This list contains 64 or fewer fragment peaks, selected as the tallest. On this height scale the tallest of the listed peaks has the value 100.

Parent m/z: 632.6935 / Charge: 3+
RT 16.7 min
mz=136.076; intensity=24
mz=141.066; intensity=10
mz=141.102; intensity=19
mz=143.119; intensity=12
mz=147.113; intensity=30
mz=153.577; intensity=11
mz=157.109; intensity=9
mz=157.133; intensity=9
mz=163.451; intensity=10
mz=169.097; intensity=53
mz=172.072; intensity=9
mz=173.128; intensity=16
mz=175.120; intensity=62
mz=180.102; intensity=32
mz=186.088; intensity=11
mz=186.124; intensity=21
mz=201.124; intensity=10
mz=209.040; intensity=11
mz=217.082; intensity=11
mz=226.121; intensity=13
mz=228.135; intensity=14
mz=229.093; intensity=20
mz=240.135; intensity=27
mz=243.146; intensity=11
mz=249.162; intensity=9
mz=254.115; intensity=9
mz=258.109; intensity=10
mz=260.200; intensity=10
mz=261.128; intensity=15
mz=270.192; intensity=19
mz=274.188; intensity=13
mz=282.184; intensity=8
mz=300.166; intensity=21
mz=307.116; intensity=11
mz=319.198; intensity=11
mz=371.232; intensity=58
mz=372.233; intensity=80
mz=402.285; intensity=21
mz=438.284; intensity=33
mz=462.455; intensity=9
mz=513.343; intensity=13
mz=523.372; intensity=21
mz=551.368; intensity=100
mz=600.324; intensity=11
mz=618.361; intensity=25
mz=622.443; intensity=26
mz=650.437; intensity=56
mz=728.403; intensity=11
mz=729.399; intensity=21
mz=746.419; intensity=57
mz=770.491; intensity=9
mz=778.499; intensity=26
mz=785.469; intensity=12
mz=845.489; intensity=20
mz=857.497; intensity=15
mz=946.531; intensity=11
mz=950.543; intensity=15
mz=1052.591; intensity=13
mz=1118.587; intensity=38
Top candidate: RIPALVQGDTVQTDKVR
Confidence: 99%
Other candidates: none
Modifications: none
Elemental formula: C81H142N26O26
Matched intensity: 56%
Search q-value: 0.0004
Taxon: Nitrospira moscoviensis
Precursor neutral mass: 1895.059 Da
Order not shown by the fragments: R1-I2, P3-A4, G8-D9, T13-D14
Fragment annotation: 141.102 -> int(PA-CO), 157.109 -> y(1)-H2O, 169.097 -> int(PA), 173.128 -> int(TV-CO), 175.120 -> y(1), 186.088 -> int(QG), 201.124 -> int(TV), 217.082 -> int(DT), 228.135 -> int(VQ), 270.192 -> b(2), 274.188 -> y(2), 282.184 -> int(IPA), 402.285 -> y(3), 438.284 -> b(4), 523.372 -> a(5), 551.368 -> b(5), 618.361 -> y(5), 622.443 -> a(6), 650.437 -> b(6), 728.403 -> y(6)-H2O, 729.399 -> y(6)-NH3, 746.419 -> y(6), 778.499 -> b(7), 845.489 -> y(7), 946.531 -> y(8), 950.543 -> b(9), 1118.587 -> y(10)

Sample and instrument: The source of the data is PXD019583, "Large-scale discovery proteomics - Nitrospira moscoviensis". Taxonomy: Nitrospira moscoviensis. Experimental condition: strain: M-1; genome: NZ_CP011801.1; material: cells; medium: NOB mineral salts medium with nitrite; setting: membrane bioreactor, steady state; extract: membrane protein fraction (DDM solubilised). Digestion: trypsin. The peptides were measured on Q Exactive.